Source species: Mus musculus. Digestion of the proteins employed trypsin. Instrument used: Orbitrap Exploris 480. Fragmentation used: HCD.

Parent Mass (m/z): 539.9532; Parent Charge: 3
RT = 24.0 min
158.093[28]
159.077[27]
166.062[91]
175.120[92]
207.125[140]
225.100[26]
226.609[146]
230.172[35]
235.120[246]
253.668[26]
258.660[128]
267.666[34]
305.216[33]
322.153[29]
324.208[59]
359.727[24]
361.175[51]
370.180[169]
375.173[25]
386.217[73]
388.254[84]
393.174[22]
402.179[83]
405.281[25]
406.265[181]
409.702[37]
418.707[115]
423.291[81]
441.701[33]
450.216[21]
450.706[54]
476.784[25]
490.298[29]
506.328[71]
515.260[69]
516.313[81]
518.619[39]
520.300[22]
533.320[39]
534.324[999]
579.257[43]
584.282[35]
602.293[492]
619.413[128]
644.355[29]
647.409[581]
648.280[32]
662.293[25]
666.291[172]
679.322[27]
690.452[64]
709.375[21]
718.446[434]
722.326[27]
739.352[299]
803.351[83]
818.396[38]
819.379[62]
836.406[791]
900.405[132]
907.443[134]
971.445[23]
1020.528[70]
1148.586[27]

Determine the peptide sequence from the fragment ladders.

The neutral mass is 1616.838 Da for the 3+ precursor at m/z 539.9532.

y series, read from the C-terminus, starting from water plus a proton (19.018):
y1 175.120: +156.102 = R
y2 322.153: +147.033 = M(+15.99)
y3 450.216: +128.063 = Q
y4 579.257: +129.041 = E
y5 666.291: +87.034 = S
y6 803.351: +137.060 = H
y7 900.405: +97.054 = P
y8 971.445: +71.040 = A
Gap between the last y ion and the whole peptide (MH+): 646.40 = a gap (could be R + W, after taking off the terminal +304.21, in either order)

b series (read from the N-terminus; start 1.007, a proton):
b1 406.265: +405.258 = T with the terminal +304.21
b2 534.324: +128.059 = Q
b3 647.409: +113.085 = L/I
b4 718.446: +71.037 = A

The peptide that matches is (tmtpro)-TQLAPHSEQM(ox)R, with a calculated mass of 1616.827 Da. These steps cannot tell L from I.

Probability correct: 0.99
Assignments: 175.12 [y1] | 322.15 [y2] | 450.22 [y3] | 579.26 [y4] | 666.29 [y5] | 803.35 [y6] | 402.18 [y6^2] | 900.41 [y7] | 450.71 [y7^2] | 971.45 [y8] | 406.27 [b1] | 534.32 [b2] | 647.41 [b3] | 718.45 [b4] | 476.78 [b6^2] | 520.30 [b7^2] | 158.09 [y1-NH3] | 386.22 [y3-CH4SO] | 515.26 [y4-CH4SO] | 602.29 [y5-CH4SO] | 648.28 [y5-H2O] | 739.35 [y6-CH4SO] | 370.18 [y6-CH4SO^2] | 393.17 [y6-H2O^2] | 836.41 [y7-CH4SO] | 418.71 [y7-CH4SO^2] | 441.70 [y7-H2O^2] | 907.44 [y8-CH4SO] | 1020.53 [y9-CH4SO] | 1148.59 [y10-CH4SO] | 516.31 [b2-H2O] | 506.33 [a2] | 619.41 [a3] | 690.45 [a4] | 518.62 [prec-CH4SO^3] | 207.13 [int PH-CO] | 225.10 [int HS] | 235.12 [int PH] | 305.22 [tag ion]